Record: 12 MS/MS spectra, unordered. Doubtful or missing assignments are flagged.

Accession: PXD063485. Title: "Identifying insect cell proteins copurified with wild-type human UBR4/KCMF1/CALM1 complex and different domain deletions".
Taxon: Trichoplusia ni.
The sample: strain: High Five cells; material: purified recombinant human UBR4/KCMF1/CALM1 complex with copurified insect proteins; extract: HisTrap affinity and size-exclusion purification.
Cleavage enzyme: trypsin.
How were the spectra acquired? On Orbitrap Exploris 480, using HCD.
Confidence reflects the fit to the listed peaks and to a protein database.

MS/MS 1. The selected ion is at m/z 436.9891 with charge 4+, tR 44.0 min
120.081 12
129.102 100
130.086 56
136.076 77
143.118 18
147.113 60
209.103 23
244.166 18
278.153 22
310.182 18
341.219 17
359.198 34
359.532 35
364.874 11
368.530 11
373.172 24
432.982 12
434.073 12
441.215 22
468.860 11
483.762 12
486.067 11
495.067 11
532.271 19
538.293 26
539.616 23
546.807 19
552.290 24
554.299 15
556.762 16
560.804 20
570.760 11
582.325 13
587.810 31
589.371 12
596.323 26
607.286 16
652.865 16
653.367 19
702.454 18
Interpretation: (+57.02)-KIDRHLYHALYMK
Confidence in the match: very weak, 25%
Next best: KIDRHLYH(+57.02)ALYMK (very weak, 20%); KIDRH(+57.02)LYHALYMK (very weak, 20%)
The doubt is over which residue is modified.
Interpreted peaks for the first candidate:
ion	m/z
y1-H2O	129.102
y1-NH3	130.086
immonium Y	136.076
y1	147.113
y2	278.153
y3	441.215
b7-NH3²⁺	483.762
b8-NH3²⁺	552.290
y4	554.299
b8²⁺	560.804
b9-NH3²⁺	587.810
b9²⁺	596.323
b10²⁺	652.865
b10²⁺ 13C	653.367

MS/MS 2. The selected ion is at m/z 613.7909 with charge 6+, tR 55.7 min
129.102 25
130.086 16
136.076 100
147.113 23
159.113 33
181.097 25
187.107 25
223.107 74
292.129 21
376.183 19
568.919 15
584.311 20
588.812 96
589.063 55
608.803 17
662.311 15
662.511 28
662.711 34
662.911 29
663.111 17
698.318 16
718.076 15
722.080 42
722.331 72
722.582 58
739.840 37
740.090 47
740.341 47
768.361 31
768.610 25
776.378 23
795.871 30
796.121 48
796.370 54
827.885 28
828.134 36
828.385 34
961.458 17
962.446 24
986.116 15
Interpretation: VSYQQIAPHMTRQFQSRC(+57.02)PTC(+57.02)HGQGETINDK via the M+3 peak
Confidence in the match: weak, 55%
Interpreted peaks:
ion	m/z
y1-H2O	129.102
y1-NH3	130.086
immonium Y	136.076
y1	147.113
a2	159.113
b2	187.107
y3	376.183
y7	776.378
y9	961.458
y24³⁺	962.446
b25³⁺	986.116

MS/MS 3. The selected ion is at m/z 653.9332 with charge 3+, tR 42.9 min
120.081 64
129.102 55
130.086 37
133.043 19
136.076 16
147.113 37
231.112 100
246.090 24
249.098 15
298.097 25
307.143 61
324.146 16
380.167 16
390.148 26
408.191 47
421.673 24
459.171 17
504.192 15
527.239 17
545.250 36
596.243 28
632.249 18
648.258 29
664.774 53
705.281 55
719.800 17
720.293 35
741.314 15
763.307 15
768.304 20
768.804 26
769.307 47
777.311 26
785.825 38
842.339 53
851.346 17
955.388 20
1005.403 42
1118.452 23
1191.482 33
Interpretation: (-18.01)-EFMNQHWYHC(+57.02)HTC(+57.02)K
Confidence in the match: moderate, 75%
Interpreted peaks:
ion	m/z
immonium F	120.081
y1-H2O	129.102
y1-NH3	130.086
immonium C(cam)	133.043
immonium Y	136.076
y1	147.113
a2	231.112
int. MN	246.090
int. HC(+57.02)	298.097
y2	307.143
int. HW	324.146
int. NQH	380.167
b3	390.148
y3	408.191
y6²⁺	421.673
b4	504.192
y4-H2O	527.239
y4	545.250
y8²⁺	596.243
b5	632.249
precursor-NH3³⁺	648.258
y9²⁺	664.774
y5	705.281
y10-H2O²⁺	719.800
y10-NH3²⁺	720.293
a6	741.314
b6	769.307
y11-NH3²⁺	777.311
y11²⁺	785.825
y6	842.339
y12²⁺	851.346
b7	955.388
y7	1005.403
b8	1118.452
y8	1191.482

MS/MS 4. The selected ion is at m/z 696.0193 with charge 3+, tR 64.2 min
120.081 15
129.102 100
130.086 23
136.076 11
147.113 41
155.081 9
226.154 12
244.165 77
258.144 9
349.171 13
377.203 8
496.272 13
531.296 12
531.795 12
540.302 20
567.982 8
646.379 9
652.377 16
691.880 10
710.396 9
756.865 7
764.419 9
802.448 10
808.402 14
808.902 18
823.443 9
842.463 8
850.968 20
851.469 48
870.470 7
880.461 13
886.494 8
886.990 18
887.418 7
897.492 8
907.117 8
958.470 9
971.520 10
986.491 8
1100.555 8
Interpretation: KLDNPN(+0.98)GFVETSHAIISDK
Confidence in the match: strong, 85%
Share of listed intensity explained: 40%
Interpreted peaks:
ion	m/z
immonium F	120.081
y1-H2O	129.102
y1-NH3	130.086
y1	147.113
y3	349.171
y6	646.379
y15²⁺	808.402
y15²⁺ 13C	808.902
y8	870.470
b8	887.418
y9	971.520
b9	986.491
y10	1100.555

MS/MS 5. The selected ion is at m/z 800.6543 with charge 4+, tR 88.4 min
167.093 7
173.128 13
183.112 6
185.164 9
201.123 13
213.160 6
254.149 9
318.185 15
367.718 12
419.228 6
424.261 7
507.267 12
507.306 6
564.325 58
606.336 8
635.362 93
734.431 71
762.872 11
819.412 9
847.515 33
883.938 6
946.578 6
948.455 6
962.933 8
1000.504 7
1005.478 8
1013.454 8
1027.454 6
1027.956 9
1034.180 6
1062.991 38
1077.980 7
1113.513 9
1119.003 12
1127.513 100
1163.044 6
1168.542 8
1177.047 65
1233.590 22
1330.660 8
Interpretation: VTAFVPRDGC(+57.02)LNH(+57.02)IEENDEVLVAGFGRK
Confidence in the match: moderate, 80%
Next best: VTAFVPRD(+57.02)GC(+57.02)LNHIEENDEVLVAGFGRK (very weak, 5%)
The doubt is over which residue is modified.
Interpreted peaks for the first candidate:
ion	m/z
a2	173.128
b2-H2O	183.112
int. VL-CO	185.164
b2	201.123
int. VL	213.160
b3-H2O	254.149
y6²⁺	318.185
y7²⁺	367.718
b4	419.228
y8²⁺	424.261
y4	507.306
y5	564.325
y6	635.362
y7	734.431
b13²⁺	762.872
b14²⁺	819.412
y8	847.515
b15²⁺	883.938
y9	946.578
b16²⁺	948.455
y26³⁺	1000.504
b17²⁺	1005.478
y27³⁺	1034.180
b18²⁺	1062.991
b19-NH3²⁺	1119.003
b19²⁺	1127.513
b20-NH3²⁺	1168.542
b20²⁺	1177.047
b21²⁺	1233.590
b12	1330.660

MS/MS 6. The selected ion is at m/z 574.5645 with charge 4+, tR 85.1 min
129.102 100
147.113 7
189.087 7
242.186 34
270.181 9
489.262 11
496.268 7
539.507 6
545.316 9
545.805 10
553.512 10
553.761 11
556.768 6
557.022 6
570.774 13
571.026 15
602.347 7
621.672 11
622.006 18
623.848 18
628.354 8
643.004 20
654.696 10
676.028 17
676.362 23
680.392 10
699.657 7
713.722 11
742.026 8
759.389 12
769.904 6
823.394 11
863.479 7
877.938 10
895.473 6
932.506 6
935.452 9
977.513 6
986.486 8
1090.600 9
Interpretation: (+57.02)-VLVHNVRELEILM(+15.99)MQNRK
Confidence in the match: moderate, 75%
Next best: (+57.02)-VLVHNVRELEILMM(+15.99)QNRK (very weak, 5%)
The doubt is over which residue is modified.
Interpreted peaks for the first candidate:
ion	m/z
a1	129.102
y1	147.113
a2	242.186
b2	270.181
y4	545.316
b5-H2O	602.347
b10²⁺	623.848
y15³⁺	643.004
y16³⁺	676.028
y5	676.362
b11²⁺	680.392
y17³⁺	713.722
y6-CH4SO	759.389
y6	823.394
y14-CH4SO²⁺	863.479
y14²⁺	895.473

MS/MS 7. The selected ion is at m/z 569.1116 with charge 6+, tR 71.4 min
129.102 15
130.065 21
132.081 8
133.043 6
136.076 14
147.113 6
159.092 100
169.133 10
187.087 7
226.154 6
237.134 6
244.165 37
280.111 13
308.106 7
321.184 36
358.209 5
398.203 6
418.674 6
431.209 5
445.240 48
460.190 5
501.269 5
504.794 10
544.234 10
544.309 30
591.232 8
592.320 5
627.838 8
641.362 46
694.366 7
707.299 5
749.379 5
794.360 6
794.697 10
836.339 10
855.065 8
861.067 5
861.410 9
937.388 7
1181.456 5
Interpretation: C(+57.02)FVHYETEDQAVETRHALHGVTWPVSNPK via the M+2 peak
Confidence in the match: very strong, 98%
Share of listed intensity explained: 81%
Interpreted peaks:
ion	m/z
y1-H2O	129.102
a1	133.043
immonium Y	136.076
y1	147.113
immonium W	159.092
y2-H2O	226.154
int. VH	237.134
y2	244.165
a2	280.111
b2	308.106
y6²⁺	321.184
y3	358.209
int. PVSN	398.203
b6²⁺	418.674
y4	445.240
b7-H2O²⁺	460.190
b4	544.234
y5	544.309
b9²⁺	591.232
y6	641.362
b5	707.299
b20³⁺	794.360
b20³⁺ 13C	794.697
b6	836.339
b22³⁺	861.067
b7	937.388
b9	1181.456

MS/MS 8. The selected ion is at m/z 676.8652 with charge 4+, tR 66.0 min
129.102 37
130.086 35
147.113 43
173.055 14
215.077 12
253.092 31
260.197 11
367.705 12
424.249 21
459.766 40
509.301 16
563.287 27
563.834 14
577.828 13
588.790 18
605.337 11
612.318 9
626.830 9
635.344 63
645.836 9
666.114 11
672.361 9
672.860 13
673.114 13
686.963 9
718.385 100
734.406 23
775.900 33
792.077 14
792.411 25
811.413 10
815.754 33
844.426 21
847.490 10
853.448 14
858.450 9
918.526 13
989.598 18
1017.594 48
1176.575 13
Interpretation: (+43.01)-GNLIRHLAVHDPESGHQERALALK
Confidence in the match: weak, 40%
Interpreted peaks:
ion	m/z
y1-H2O	129.102
y1-NH3	130.086
y1	147.113
b2	215.077
int. HD	253.092
y2	260.197
b6²⁺	367.705
b7²⁺	424.249
b8²⁺	459.766
b9²⁺	509.301
y15³⁺	563.287
b10²⁺	577.828
y11²⁺	605.337
b11-NH3²⁺	626.830
b11²⁺	635.344
precursor-H2O⁴⁺	672.361
y13²⁺	718.385
b6	734.406
y14²⁺	775.900
b21³⁺	792.077
b21³⁺ 13C	792.411
b15-H2O²⁺	811.413
b22³⁺	815.754
y15²⁺	844.426
b7	847.490
b23³⁺	853.448
b8	918.526
a9	989.598
b9	1017.594

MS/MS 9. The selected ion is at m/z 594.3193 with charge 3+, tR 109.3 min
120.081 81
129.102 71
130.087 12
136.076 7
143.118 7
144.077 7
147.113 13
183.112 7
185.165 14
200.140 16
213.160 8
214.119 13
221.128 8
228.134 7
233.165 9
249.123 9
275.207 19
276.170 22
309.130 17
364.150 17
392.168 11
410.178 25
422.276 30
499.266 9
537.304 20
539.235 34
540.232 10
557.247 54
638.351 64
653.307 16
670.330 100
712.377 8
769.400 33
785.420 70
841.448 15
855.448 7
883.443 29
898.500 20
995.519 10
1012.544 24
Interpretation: (+43.01)-QHTFLVNLFTDFKK
Confidence in the match: strong, 90%
Share of listed intensity explained: 93%
Interpreted peaks:
ion	m/z
immonium F	120.081
y1-H2O	129.102
y1-NH3	130.087
a1	144.077
y1	147.113
int. LV-CO	185.165
int. NL-CO	200.140
int. LV	213.160
int. VN	214.119
int. TF-CO	221.128
int. NL	228.134
int. TF	249.123
y2	275.207
int. FK	276.170
b2	309.130
int. FTD	364.150
b3-H2O	392.168
b3	410.178
y3	422.276
int. HTFL	499.266
y4	537.304
b4-H2O	539.235
b4	557.247
y5	638.351
b5-NH3	653.307
b5	670.330
b6	769.400
y6	785.420
a7	855.448
b7	883.443
y7	898.500
y8-NH3	995.519
y8	1012.544

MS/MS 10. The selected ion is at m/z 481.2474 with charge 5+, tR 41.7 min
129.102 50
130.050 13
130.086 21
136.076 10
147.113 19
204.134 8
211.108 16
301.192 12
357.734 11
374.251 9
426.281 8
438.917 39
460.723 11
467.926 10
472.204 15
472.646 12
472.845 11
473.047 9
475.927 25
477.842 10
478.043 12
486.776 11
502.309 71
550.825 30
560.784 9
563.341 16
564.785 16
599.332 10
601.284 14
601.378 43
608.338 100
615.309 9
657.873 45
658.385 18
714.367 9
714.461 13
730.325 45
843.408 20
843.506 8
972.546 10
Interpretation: (+43.01)-LLRHHYEQHQEDQARTLGK
Confidence in the match: very weak, 35%
Interpreted peaks:
ion	m/z
a1	129.102
y1-NH3	130.086
immonium Y	136.076
y1	147.113
y2	204.134
b3	426.281
precursor-NH3⁵⁺	477.842
precursor-NH3⁵⁺ 13C	478.043
b8²⁺	560.784
b4	563.341
y10-NH3²⁺	564.785

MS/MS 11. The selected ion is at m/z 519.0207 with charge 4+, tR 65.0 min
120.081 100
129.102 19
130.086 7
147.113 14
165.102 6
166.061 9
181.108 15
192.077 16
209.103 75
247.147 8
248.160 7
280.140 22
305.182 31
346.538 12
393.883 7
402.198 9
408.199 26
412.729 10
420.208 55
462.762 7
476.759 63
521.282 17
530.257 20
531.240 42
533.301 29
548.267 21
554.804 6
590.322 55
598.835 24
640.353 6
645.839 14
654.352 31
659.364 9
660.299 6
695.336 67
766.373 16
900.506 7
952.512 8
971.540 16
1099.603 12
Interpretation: AHAQIFRQINQAFQN(+0.98)GTK
Confidence in the match: very strong, 99%
Share of listed intensity explained: 84%
Interpreted peaks:
ion	m/z
immonium F	120.081
y1-H2O	129.102
y1-NH3	130.086
y1	147.113
a2	181.108
b2	209.103
y2	248.160
b3	280.140
y3	305.182
b10³⁺	393.883
y4-H2O	402.198
b4	408.199
b7²⁺	412.729
y4	420.208
b8²⁺	476.759
b5	521.282
y5-H2O	530.257
y5-NH3	531.240
b9²⁺	533.301
y5	548.267
b10²⁺	590.322
b11-NH3²⁺	645.839
b11²⁺	654.352
y6	695.336
y7	766.373
b8	952.512

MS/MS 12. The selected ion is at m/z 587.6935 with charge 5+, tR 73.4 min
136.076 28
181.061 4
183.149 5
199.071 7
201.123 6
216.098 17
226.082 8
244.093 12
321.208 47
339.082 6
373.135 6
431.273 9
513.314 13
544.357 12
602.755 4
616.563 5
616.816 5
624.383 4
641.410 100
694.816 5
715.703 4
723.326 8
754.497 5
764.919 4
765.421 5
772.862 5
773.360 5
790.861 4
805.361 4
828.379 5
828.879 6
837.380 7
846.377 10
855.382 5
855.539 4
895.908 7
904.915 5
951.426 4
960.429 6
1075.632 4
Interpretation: NEEVYGVHSTYDH(+57.02)SLAGYTLPLQRK
Confidence in the match: very weak, 15%
Next best: NEEVYGVH(+57.02)STYDHSLAGYTLPLQRK (very weak, 15%)
The doubt is over which residue is modified.
Interpreted peaks for the first candidate:
ion	m/z
immonium Y	136.076
int. SL	201.123
a2	216.098
b2-H2O	226.082
b2	244.093
y5²⁺	321.208
b3	373.135
y3	431.273
y4	544.357
y5-NH3	624.383
y5	641.410
y6	754.497
y7	855.539
y9	1075.632